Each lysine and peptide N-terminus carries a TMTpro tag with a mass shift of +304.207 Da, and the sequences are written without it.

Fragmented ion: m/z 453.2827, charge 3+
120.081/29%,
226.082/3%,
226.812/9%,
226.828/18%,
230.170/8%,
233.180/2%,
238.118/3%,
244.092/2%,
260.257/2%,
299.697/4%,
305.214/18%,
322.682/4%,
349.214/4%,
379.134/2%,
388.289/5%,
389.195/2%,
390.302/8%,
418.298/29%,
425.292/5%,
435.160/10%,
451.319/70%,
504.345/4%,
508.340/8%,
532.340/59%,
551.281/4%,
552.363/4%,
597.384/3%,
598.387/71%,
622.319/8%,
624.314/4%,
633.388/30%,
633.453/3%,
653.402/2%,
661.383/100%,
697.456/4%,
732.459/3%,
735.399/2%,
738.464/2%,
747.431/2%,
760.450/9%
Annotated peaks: 661.38 b4, 598.39 y2, 451.32 y1, 532.34 b3, 633.39 a4, 120.08 imm(F), 305.21 whole tag, 760.45 b5, 504.35 a3, 299.70 y2++, 697.46 y3, 732.46 a5
Proposed peptide: GAVEVFK (90%)
PTMs: only the fixed ones; Elemental formula: C51[13C]14H106N10[15N]4O16; Theoretical neutral mass: 1356.8262 Da; Precursor error: +0.0 ppm; Explained intensity: 72%; Backbone bonds with an ion: 4 of 6; Source protein: Probable cyclic nucleotide binding protein (Bd3208, Q6MIF1); Position in protein: 74-80; Observed mass: 1356.826 Da; Order not shown by the fragments: G1-V3

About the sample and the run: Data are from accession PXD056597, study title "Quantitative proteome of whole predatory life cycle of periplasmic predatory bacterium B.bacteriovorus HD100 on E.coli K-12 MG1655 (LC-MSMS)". Sample species: Bdellovibrio bacteriovorus HD100. Protein cleavage by trypsin. The instrument was Orbitrap Fusion Lumos.